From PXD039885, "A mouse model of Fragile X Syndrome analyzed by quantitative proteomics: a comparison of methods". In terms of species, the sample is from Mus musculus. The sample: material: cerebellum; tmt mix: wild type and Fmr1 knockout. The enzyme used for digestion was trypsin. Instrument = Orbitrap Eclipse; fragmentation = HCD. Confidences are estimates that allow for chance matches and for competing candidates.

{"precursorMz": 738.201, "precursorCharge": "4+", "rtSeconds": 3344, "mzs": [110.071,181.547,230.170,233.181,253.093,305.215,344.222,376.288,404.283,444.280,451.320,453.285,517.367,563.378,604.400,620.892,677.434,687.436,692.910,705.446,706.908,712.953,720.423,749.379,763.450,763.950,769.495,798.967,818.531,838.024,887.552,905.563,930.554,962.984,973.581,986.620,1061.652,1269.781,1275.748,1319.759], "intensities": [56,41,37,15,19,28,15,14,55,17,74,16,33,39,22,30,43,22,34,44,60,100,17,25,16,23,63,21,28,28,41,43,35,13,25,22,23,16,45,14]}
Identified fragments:
451.320: y1
563.378: y4++
620.892: y5++
677.434: y6++
712.953: y7++
769.495: y8++
838.024: y9++
973.581: y12++
404.283: b1
517.367: b2
604.400: b3
705.446: b4
818.531: b5
905.563: b6
1061.652: b8
1275.748: b10
706.908: b11++
763.450: b12++
798.967: b13++
687.436: b4-H2O
887.552: b6-H2O
986.620: b7-H2O
376.288: a1
253.093: internal DH
110.071: imm(H)
305.215: whole tag
763.950: b12++ 13C
Interpretation: [TMTpro]-VISTLSVGVDHLALDEIK[TMTpro]K[TMTpro]
Match probability: 0.99
Monoisotopic mass: 2948.7732 Da
Matched intensity: 77%
Bonds covered: 15 of 18
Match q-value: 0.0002
Source protein: Glyoxylate reductase/hydroxypyruvate reductase (Grhpr, Q91Z53)
Location: 77-95
Measured neutral mass: 2948.775 Da
Order taken from the database: V9-D10, E16-K18